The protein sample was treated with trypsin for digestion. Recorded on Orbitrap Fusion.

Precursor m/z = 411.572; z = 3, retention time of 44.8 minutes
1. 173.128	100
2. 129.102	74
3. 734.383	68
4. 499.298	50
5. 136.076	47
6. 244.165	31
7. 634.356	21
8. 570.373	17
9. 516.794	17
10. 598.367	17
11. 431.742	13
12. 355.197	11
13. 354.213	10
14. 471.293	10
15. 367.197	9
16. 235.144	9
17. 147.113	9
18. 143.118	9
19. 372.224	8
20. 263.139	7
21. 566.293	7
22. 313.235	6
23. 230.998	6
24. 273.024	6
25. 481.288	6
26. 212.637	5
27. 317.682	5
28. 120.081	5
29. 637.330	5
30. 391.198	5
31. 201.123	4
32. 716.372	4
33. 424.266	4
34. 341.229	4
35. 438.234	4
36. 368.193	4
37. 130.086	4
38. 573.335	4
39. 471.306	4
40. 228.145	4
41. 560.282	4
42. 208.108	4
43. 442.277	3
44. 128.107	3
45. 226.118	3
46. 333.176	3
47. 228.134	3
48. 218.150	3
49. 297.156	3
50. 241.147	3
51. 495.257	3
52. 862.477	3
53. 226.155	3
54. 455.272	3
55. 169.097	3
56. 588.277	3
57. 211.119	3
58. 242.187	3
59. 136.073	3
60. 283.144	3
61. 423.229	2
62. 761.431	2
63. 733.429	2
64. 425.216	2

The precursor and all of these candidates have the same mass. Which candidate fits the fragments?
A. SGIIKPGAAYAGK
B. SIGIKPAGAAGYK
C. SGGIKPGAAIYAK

It's B: SIGIKPAGAAGYK.

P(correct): 99%
Fragment assignments: 129.102 = y1-H2O, 130.086 = y1-NH3, 136.076 = imm. Y, 147.113 = y1, 169.097 = int(PA), 173.128 = a2, 201.123 = b2, 226.118 = int(PAG), 226.155 = int(KP), 242.187 = int(IK), 297.156 = int(PAGA), 354.213 = int(KPAG), 367.197 = y3, 368.193 = int(PAGAA), 423.229 = y9-NH3^2, 425.216 = int(PAGAAG), 431.742 = y9^2, 438.234 = y4, 516.794 = y11^2, 566.293 = y6, 573.335 = y12^2, 637.330 = y7, 734.383 = y8, 862.477 = y9